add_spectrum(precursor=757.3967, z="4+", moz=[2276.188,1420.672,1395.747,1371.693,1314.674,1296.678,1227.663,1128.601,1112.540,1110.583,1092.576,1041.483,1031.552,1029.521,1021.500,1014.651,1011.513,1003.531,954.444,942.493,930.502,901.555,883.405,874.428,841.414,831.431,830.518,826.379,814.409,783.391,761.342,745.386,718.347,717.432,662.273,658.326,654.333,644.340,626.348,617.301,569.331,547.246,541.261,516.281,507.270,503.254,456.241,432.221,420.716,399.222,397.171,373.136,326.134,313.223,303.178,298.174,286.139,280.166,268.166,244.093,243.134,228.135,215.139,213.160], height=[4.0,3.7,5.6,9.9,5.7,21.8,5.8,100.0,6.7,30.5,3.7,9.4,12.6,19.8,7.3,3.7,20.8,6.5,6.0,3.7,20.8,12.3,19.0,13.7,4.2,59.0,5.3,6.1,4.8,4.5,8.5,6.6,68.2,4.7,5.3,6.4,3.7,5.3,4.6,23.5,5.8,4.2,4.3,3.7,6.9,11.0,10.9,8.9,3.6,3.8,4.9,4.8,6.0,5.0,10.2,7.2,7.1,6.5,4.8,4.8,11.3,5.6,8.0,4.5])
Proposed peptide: AVGIDLGTTNSVVSVLEGGEPTVITNAEGAR [high, 99%]
Formula: C128H216N36O48 | Share of listed intensity explained: 74% | Backbone bonds with an ion: 18 of 30 | Protein: Chaperone protein DnaK (dnaK1, A0ABY3Z805) | Residues: 4-34 | Organism: Streptomyces rimosus | Precursor neutral mass: 3025.558 Da
Annotated peaks:
m/z 213.160: int VL
m/z 215.139: int IT
m/z 228.135: b3
m/z 243.134: int LE
m/z 244.093: int EGG
m/z 280.166: int PTV-H2O
m/z 286.139: int GID
m/z 298.174: int PTV
m/z 303.178: y3
m/z 373.136: int EGGE
m/z 399.222: int GIDL
m/z 432.221: y4
m/z 456.241: b5
m/z 503.254: y5
m/z 507.270: y10-H2O 2+
m/z 516.281: y10 2+
m/z 569.331: b6
m/z 617.301: y6
m/z 626.348: b7
m/z 718.347: y7
m/z 814.409: y8-NH3
m/z 831.431: y8
m/z 930.502: y9
m/z 942.493: b10
m/z 1011.513: b11-H2O
m/z 1029.521: b11
m/z 1031.552: y10
m/z 1110.583: b12-H2O
m/z 1128.601: b12
m/z 1227.663: b13
m/z 1296.678: b14-H2O
m/z 1314.674: b14
m/z 1371.693: y14
m/z 1395.747: b15-H2O

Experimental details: The biological material was derived from Streptomyces rimosus subsp. rimosus. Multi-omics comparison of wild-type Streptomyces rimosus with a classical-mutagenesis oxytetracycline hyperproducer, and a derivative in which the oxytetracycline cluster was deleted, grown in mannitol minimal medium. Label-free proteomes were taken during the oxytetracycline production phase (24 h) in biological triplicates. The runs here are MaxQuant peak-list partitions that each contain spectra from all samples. Conditions of this sample: material: cells. Proteolysis was carried out with trypsin. MS/MS acquired on Q Exactive HF. The software merged each recognised isotope cluster into one peak at charge 1.